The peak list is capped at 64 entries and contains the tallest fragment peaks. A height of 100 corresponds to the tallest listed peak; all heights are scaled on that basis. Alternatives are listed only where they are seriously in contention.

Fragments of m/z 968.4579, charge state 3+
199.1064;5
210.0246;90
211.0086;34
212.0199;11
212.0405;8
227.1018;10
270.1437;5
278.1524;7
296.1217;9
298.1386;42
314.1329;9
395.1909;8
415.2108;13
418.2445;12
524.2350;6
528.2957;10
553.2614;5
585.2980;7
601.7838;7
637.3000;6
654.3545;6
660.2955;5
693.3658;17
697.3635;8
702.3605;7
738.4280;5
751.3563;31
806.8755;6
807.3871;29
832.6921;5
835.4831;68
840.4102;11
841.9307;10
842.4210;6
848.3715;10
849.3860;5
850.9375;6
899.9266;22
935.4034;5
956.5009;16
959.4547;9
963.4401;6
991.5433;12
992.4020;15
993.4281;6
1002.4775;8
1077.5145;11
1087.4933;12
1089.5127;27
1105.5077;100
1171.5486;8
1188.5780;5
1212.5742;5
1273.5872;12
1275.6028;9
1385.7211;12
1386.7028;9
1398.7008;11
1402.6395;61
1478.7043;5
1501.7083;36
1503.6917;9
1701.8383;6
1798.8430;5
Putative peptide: KSSDGGQSTSGLPAEPESVSS[Phospho]PPILHMK - fairly confident, 95%
Modifications: phosphorylation on S21
Calculated mass: 2902.3420 Da
Precursor error: +3.4 ppm
Matched intensity: 64%
Bonds covered: 16 of 27
Protein: MAX gene-associated protein (Mga, A2AWL7)
Residues: 2882-2909
Species: Mus musculus
Neutral mass: 2902.352 Da
Order taken from the database: K1-Q7, S8-T9, G11-L12, P16-E17, P23-I24, M27-K28
Ions assigned: {"y2": 278.1524, "y3": 415.2108, "y4": 528.2957, "y6": 738.4280, "y7": 835.4831, "y7++": 418.2445, "y8": 1002.4775, "y9": 1089.5127, "y10": 1188.5780, "y11": 1275.6028, "y13": 1501.7083, "y13++": 751.3563, "y16": 1798.8430, "y16++": 899.9266, "b7": 660.2955, "b9": 848.3715, "b10": 935.4034, "b12": 1105.5077, "b12++": 553.2614, "b13++": 601.7838, "b14": 1273.5872, "b14++": 637.3000, "b15": 1402.6395, "y9-H3PO4": 991.5433, "y10-NH3": 1171.5486, "y13-H3PO4++": 702.3605, "y14-H2O++": 806.8755, "y16-H3PO4++": 850.9375, "b2-NH3": 199.1064, "b12-H2O": 1087.4933, "b18-H2O++": 849.3860, "a12": 1077.5145, "int(EP)": 227.1018, "int(PES-H2O)": 296.1217, "int(PAE)": 298.1386, "int(PES)": 314.1329, "int(PAEP)": 395.1909, "int(PAEPE)": 524.2350}

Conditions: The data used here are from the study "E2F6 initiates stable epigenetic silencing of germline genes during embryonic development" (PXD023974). Taxonomy: Mus musculus. The instrument was Q Exactive Plus.